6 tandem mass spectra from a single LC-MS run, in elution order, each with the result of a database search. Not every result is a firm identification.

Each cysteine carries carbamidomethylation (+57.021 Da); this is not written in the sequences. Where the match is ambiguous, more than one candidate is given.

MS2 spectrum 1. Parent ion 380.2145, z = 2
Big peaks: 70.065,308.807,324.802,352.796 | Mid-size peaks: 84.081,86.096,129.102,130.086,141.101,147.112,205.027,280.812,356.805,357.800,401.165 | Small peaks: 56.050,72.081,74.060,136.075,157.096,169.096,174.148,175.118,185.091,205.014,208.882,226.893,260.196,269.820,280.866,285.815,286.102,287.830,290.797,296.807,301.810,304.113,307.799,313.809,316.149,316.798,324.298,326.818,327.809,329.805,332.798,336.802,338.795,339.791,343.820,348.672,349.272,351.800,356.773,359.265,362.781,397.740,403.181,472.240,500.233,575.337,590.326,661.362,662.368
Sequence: PSSEVIK
Estimated confidence: possible
Peak assignments: 147.112: y1, 260.196: y2, 359.265: y3, 575.337: y5, 662.368: y6, 185.091: b2, 401.165: b4, 500.233: b5, 129.102: y1-H2O, 130.086: y1-NH3, 157.096: a2, 472.240: a5, 286.102: internal SSE-H2O, 304.113: internal SSE, 316.149: internal SEV, 403.181: internal SSEV, 70.065: Imm-P, 72.081: Imm-V, 84.081: Imm-K-NH3, 86.096: Imm-L/I

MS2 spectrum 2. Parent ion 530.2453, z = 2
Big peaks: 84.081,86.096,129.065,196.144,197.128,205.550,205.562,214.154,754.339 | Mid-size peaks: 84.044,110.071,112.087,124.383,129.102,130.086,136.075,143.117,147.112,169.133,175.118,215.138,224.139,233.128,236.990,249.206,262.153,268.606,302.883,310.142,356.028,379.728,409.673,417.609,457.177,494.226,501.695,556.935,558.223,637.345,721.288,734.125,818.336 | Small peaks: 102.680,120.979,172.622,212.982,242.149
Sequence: QIPYTM(+15.99)M(+31.99)K
Estimated confidence: probable
Modified residues: oxidation on M6 and dioxidation on M7 | Theoretical neutral mass: 1058.4777 Da | Share of listed intensity explained: 44% | Bond coverage: 6 of 7
Peak assignments: 147.112: y1, 310.142: y2, 457.177: y3, 558.223: y4, 721.288: y5, 818.336: y6, 409.673: y6²⁺, 242.149: b2, 129.102: y1-H2O, 130.086: y1-NH3, 494.226: y4-CH4SO, 754.339: y6-CH4SO, 224.139: b2-H2O, 214.154: a2, 84.044: Imm-Q-NH3, 84.081: Imm-K-NH3, 86.096: Imm-L/I, 136.075: Imm-Y

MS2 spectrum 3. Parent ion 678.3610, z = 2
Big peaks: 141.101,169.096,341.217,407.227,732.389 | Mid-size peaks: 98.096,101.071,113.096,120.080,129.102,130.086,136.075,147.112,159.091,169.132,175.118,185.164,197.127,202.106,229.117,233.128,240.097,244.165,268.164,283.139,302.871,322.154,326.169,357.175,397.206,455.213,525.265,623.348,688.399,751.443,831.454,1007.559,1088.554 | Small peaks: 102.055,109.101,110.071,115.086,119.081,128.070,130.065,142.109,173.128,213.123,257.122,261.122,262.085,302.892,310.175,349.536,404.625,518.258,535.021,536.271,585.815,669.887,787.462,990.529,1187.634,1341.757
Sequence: (+26.02)-AAVEQVPVEPYK
Estimated confidence: probable
Modified residues: an acetaldehyde adduct on the N-terminus | Theoretical neutral mass: 1354.7133 Da | Share of listed intensity explained: 59% | Bond coverage: 9 of 11
Peak assignments: 147.112: y1, 310.175: y2, 407.227: y3, 536.271: y4, 732.389: y6, 831.454: y7, 1088.554: y9, 1187.634: y10, 169.096: b2, 268.164: b3, 397.206: b4, 525.265: b5, 129.102: y1-H2O, 130.086: y1-NH3, 518.258: y4-H2O, 141.101: a2, 169.132: internal VP-CO, 197.127: internal VP, 229.117: internal VE, 233.128: internal PY-CO, 261.122: internal PY, 326.169: internal PVE, 357.175: internal VEQ, 101.071: Imm-Q, 102.055: Imm-E, 136.075: Imm-Y

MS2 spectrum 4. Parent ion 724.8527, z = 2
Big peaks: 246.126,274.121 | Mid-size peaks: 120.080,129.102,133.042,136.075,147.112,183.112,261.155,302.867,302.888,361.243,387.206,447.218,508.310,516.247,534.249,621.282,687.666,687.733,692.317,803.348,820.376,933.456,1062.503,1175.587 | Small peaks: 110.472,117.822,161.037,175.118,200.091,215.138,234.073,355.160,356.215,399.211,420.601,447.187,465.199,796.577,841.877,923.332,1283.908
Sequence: CLLQ(+0.98)IQASSGENK
Estimated confidence: confident
Modified residues: deamidation on Q4 | Theoretical neutral mass: 1447.6977 Da | Share of listed intensity explained: 67% | Bond coverage: 10 of 12
Peak assignments: 147.112: y1, 261.155: y2, 447.218: y4, 534.249: y5, 621.282: y6, 692.317: y7, 820.376: y8, 933.456: y9, 1062.503: y10, 1175.587: y11, 274.121: b2, 387.206: b3, 516.247: b4, 129.102: y1-H2O, 803.348: y8-NH3, 133.042: a1, 246.126: a2, 356.215: internal LLQ(+0.98)

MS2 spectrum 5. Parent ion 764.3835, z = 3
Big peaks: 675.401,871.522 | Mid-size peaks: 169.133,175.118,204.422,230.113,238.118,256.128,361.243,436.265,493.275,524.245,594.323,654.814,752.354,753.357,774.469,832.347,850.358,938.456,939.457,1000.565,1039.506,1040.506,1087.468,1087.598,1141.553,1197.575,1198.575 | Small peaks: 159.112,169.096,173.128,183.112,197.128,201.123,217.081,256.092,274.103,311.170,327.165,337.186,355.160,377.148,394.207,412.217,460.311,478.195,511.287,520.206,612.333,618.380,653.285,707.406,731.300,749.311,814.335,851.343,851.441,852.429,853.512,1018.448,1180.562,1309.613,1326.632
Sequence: ADSVM(+15.99)TQTPASVSEPVGGTVTIK
Estimated confidence: likely
Peak assignments: 361.243: y3, 460.311: y4, 618.380: y6, 675.401: y7, 774.469: y8, 871.522: y9, 436.265: y9²⁺, 1000.565: y10, 1087.598: y11, 274.103: b3, 520.206: b5, 749.311: b7, 850.358: b8, 1018.448: b10, 853.512: y9-H2O, 256.092: b3-H2O, 355.160: b4-H2O, 731.300: b7-H2O, 832.347: b8-H2O, 1087.468: b11-H2O, 169.096: internal PA, 169.133: internal PV-CO, 173.128: internal TV-CO, 183.112: internal TV-H2O, 197.128: internal PV, 201.123: internal TV, 217.081: internal SE, 230.113: internal TQ, 238.118: internal PAS-H2O, 256.128: internal PAS, 311.170: internal PVGG, 327.165: internal QTP, 377.148: internal M(+15.99)TQ, 412.217: internal PVGGT, 478.195: internal M(+15.99)TQT, 511.287: internal PVGGTV

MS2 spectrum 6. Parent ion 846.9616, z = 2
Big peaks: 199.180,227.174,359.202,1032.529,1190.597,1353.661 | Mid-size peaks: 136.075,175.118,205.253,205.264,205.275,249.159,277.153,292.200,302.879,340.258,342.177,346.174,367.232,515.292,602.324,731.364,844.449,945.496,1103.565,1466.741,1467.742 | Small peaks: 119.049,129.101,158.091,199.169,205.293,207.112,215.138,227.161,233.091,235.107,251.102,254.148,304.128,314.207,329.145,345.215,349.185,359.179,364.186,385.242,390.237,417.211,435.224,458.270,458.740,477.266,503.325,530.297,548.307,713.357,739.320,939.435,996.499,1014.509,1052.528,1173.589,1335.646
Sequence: LLIYSGSTLQ(+0.98)SGIPSR
Estimated confidence: possible
Peak assignments: 175.118: y1, 359.202: y3, 1103.565: y11, 1190.597: y12, 1353.661: y13, 1466.741: y14, 227.174: b2, 340.258: b3, 503.325: b4, 158.091: y1-NH3, 342.177: y3-NH3, 1335.646: y13-H2O, 199.180: a2, 215.138: internal TL, 233.091: internal YS-H2O, 249.159: internal IY-CO, 251.102: internal YS, 277.153: internal IY, 346.174: internal IYS-H2O, 364.186: internal IYS, 390.237: internal LIY, 477.266: internal LIYS, 136.075: Imm-Y, 1467.742: y14 iso1

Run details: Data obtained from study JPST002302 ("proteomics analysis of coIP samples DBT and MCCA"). The origin of the sample is Mus musculus. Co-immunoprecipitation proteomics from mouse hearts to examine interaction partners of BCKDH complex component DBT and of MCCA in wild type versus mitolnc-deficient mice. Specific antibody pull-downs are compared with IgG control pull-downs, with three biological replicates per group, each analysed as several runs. Experimental condition: treatment: anti-DBT antibody pull-down. Cleaved with trypsin. Instrument: Q Exactive (fragmentation by HCD).